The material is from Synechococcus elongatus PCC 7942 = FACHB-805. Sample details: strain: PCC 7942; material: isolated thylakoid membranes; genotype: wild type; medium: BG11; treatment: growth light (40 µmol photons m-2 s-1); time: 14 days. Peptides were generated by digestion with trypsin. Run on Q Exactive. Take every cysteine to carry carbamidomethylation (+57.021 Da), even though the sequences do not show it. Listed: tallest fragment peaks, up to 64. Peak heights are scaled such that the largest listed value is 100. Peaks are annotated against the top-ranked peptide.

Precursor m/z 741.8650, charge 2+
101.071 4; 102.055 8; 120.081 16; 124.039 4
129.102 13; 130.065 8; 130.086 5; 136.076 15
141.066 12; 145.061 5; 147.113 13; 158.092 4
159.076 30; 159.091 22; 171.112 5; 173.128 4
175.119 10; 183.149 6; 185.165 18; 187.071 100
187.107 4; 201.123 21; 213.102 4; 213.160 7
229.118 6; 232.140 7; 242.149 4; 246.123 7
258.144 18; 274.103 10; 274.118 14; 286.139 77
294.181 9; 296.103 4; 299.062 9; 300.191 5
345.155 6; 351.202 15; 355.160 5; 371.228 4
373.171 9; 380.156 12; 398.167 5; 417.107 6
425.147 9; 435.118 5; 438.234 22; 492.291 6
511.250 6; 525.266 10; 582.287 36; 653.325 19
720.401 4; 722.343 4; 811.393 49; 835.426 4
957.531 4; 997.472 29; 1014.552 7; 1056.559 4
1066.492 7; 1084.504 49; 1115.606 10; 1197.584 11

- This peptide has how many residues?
  15 residues.

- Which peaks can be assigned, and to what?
  b2: 187.07
b3: 286.14
y9: 811.39
y11: 1084.50
y6: 582.29
a2: 159.08
y10: 997.47
y4: 438.23
imm(W): 159.09
int IS: 201.12
y7: 653.33
a3: 258.14
int VI-CO: 185.17
imm(F): 120.08
y3: 351.20
int SW: 274.12
y1-H2O: 129.10
y1: 147.11
y12: 1197.58
y5: 525.27
y2: 294.18
imm(E): 102.06
int VI: 213.16
int SW-CO: 246.12
y11-H2O: 1066.49
int SWA: 345.16
int EV: 229.12
int GS: 145.06
y1-NH3: 130.09
int VIS: 300.19
int IS-CO: 173.13
y8-H2O: 722.34

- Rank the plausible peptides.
  GEVISWASAGSSGFK (secure)

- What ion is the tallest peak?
  m/z 187.071, ion b2, the first 2 residues (GE), charge 1+.

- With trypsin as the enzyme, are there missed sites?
  Zero.

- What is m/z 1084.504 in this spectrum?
  The peak at m/z 1084.504 comes from y11, that is, the last 11 residues (SWASAGSSGFK), charge 1+.

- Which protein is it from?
  Small ribosomal subunit protein uS11 (rpsK, Q31L29), residues 40 to 54.